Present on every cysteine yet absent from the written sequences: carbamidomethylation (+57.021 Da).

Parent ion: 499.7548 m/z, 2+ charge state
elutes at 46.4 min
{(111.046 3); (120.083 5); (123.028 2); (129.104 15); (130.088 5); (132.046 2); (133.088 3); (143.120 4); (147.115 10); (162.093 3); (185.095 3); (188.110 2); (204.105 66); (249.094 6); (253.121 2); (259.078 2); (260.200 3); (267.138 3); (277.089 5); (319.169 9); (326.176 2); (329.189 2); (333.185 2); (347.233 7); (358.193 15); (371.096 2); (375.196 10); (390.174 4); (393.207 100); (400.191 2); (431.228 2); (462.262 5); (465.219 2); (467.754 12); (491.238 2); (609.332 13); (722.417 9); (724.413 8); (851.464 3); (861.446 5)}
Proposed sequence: M[Oxidation]ELFDSLK, 99%
PTMs: oxidation on M1
Elemental formula: C44H71N9O15S
Theoretical neutral mass: 997.4790 Da
Error: +16.0 ppm
Share of listed intensity explained: 30%
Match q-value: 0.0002
Residues the ladder does not order: none
Fragment ions:
147.115 → y1
260.200 → y2
347.233 → y3
462.262 → y4
609.332 → y5
722.417 → y6
851.464 → y7
277.089 → b2
390.174 → b3
129.104 → y1-H2O
130.088 → y1-NH3
259.078 → b2-H2O
326.176 → b3-CH4SO
249.094 → a2
467.754 → precursor-CH4SO^2
491.238 → precursor-NH3^2
120.083 → imm F

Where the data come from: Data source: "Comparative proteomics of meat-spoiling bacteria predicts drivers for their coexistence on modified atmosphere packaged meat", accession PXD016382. Enzymatic digestion was performed using trypsin. Tandem mass spectra were obtained on Q Exactive HF-X by means of HCD fragmentation.